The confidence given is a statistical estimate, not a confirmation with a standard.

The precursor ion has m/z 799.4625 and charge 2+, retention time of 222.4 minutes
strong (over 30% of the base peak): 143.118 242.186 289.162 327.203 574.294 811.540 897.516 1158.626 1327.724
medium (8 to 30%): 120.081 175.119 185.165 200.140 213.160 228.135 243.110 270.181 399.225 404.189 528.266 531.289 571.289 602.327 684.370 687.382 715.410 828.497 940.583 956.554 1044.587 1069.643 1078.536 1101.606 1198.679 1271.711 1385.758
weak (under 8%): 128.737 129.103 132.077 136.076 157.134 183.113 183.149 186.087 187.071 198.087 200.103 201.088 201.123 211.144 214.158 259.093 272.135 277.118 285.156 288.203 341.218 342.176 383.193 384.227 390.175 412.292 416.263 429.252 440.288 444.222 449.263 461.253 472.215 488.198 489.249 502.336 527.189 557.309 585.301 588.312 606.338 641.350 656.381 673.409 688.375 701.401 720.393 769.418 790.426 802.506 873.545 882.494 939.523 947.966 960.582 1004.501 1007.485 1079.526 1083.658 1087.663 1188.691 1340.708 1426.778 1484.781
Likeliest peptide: VLNLGGFPLIGIN(deam)NR 0.99
Mods: deamidation on N13 | Matched intensity: 52% | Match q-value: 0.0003
Fragment matches: 175.119 -> y1 | 289.162 -> y2 | 404.189 -> y3 | 574.294 -> y5 | 687.382 -> y6 | 897.516 -> y8 | 449.263 -> y8²⁺ | 1044.587 -> y9 | 1101.606 -> y10 | 1158.626 -> y11 | 1271.711 -> y12 | 1385.758 -> y13 | 213.160 -> b2 | 327.203 -> b3 | 440.288 -> b4 | 701.401 -> b7 | 272.135 -> y2-NH3 | 684.370 -> b7-NH3 | 185.165 -> a2 | 412.292 -> a4 | 183.149 -> PL-CO internal | 200.140 -> LN-CO internal | 211.144 -> PL internal | 228.135 -> LN internal | 285.156 -> NLG internal | 341.218 -> LNL internal | 342.176 -> NLGG internal | 399.225 -> IGIN(deam) internal | 120.081 -> immonium F

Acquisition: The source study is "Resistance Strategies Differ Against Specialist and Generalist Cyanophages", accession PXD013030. The sample: organism: Synechococcus; treatment: cyanophage infection. The digestion used trypsin. MS2 spectra: HCD, acquired on Q Exactive.